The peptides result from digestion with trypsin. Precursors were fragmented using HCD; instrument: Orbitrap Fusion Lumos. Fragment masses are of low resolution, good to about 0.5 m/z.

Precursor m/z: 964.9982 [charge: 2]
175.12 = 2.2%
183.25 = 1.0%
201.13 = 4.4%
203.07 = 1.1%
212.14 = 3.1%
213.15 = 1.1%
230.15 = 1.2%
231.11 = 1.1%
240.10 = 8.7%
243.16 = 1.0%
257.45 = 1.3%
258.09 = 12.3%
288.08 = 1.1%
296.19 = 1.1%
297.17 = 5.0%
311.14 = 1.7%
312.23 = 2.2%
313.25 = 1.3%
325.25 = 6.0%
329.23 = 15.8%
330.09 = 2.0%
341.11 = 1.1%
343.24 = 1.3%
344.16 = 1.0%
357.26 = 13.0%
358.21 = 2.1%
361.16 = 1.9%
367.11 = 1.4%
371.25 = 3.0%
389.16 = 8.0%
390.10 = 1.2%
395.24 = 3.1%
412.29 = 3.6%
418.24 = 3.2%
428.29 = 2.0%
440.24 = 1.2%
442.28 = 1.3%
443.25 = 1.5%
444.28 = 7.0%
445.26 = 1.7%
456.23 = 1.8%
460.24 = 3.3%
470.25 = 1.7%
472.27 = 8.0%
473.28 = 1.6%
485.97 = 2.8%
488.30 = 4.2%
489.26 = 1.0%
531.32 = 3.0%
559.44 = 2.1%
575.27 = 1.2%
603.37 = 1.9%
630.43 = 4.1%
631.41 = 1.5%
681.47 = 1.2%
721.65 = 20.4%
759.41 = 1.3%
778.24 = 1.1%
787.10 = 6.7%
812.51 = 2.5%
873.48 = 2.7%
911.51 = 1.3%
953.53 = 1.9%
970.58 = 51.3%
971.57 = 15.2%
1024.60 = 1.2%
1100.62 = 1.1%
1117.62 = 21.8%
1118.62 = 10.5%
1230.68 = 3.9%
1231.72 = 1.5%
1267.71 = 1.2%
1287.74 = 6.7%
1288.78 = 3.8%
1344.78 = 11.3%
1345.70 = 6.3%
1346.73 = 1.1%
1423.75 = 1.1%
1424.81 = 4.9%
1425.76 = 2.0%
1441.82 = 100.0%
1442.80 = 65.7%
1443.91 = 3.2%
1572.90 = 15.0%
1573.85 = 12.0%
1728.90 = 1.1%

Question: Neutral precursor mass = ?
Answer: 1927.982 Da, where the mass equals 2 times (m/z − 1.00728).

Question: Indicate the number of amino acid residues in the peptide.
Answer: It has 18 residues.

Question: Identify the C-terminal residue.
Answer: Arginine, symbol R.

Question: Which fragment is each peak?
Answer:
mz,ion
175.12,y1
201.13,b2
240.10,b3-H2O
258.09,b3
329.23,a4
357.26,b4
358.21,b4 isotope
418.24,y3
460.24,a5
488.30,b5
489.26,b5 isotope
531.32,y4
559.44,y9++
630.43,y5
631.41,y5 isotope
721.65,y13++
759.41,y6
787.10,y14++
812.51,b9
873.48,y7
970.58,y8
971.57,y8 isotope
1117.62,y9
1118.62,y9 isotope
1230.68,y10
1231.72,y10 isotope
1287.74,y11
1288.78,y11 isotope
1344.78,y12
1345.70,y12 isotope
1424.81,y13-NH3
1425.76,y13-NH3 isotope
1441.82,y13
1442.80,y13 isotope
1572.90,y14
1573.85,y14 isotope

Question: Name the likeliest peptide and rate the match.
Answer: VTGVMPGGLFPNEVINER
Reliability: secure

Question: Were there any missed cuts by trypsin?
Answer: No site was missed.

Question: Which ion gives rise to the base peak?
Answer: m/z 1441.82 represents y13, namely the last 13 residues (PGGLFPNEVINER), charge 1+.

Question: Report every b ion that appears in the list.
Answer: b2, b3, b4, b5 and b9.